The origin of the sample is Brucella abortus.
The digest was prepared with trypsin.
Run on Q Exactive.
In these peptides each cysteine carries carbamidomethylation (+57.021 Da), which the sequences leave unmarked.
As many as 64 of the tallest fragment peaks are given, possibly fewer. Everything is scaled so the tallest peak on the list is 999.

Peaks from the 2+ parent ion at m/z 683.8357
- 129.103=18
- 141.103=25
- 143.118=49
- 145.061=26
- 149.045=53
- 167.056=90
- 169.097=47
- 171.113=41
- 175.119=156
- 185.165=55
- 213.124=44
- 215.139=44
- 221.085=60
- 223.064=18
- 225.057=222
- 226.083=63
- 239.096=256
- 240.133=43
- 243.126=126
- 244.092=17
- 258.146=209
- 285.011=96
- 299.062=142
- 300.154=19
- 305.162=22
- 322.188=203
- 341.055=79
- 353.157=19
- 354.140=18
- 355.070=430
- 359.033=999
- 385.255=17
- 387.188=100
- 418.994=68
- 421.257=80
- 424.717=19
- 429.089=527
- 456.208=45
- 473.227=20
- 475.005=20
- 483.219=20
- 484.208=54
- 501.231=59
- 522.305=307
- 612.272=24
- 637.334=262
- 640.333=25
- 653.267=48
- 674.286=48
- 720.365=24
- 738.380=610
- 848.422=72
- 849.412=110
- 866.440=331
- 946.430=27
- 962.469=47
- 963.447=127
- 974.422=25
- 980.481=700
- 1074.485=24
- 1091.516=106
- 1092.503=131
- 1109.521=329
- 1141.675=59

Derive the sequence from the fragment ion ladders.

The 2+ precursor ion, m/z 683.8357, has neutral mass 1365.657 Da.

y ions, from the C-terminus, starting at water plus a proton (19.018):
y1 175.119: +156.101 = R
y2 322.188: +147.069 = F
y3 421.257: +99.069 = V
y4 522.305: +101.048 = T
y5 637.334: +115.029 = D
y6 738.380: +101.046 = T
y7 866.440: +128.060 = Q
y8 980.481: +114.041 = N
y9 1109.521: +129.040 = E
Subtract the last y ion from the whole peptide (MH+): 257.14 = a gap that may be E + K, or R + T (this step gives no order)

The b series is read from the N-terminus and starts from a proton (1.007):
b2 145.061: +144.054 = a gap that may be G + S (this step gives no order)
b3 258.146: +113.085 = L/I
b4 387.188: +129.042 = E
b5 501.231: +114.043 = N

Together the steps give {144.054}LENQTDTVFR, with each open stretch written as its mass. L is written for L/I.

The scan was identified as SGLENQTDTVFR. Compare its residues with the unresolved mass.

SG weighs 144.053, for the gap of 144.054.
Peptide mass: 1365.652 Da (calculated).

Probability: 0.99
Fragment assignments: 980.481 -> y8+, 738.380 -> y6+, 866.440 -> y7+, 1109.521 -> y9+, 522.305 -> y4+, 637.334 -> y5+, 258.146 -> b3+, 322.188 -> y2+, 175.119 -> y1+, 1092.503 -> y9-NH3+, 963.447 -> y8-NH3+, 849.412 -> y7-NH3+, 1091.516 -> y9-H2O+, 387.188 -> b4+, 421.257 -> y3+, 848.422 -> y7-H2O+, 226.083 -> internal EN-H2O, 501.231 -> b5+, 484.208 -> b5-NH3+, 143.118 -> internal GL-CO, 962.469 -> y8-H2O+, 240.133 -> b3-H2O+, 171.113 -> internal GL, 145.061 -> b2+, 720.365 -> y6-H2O+, 305.162 -> y2-NH3+, 483.219 -> b5-H2O+, 424.717 -> y7-H2O++, 300.154 -> internal GLE, 244.092 -> internal EN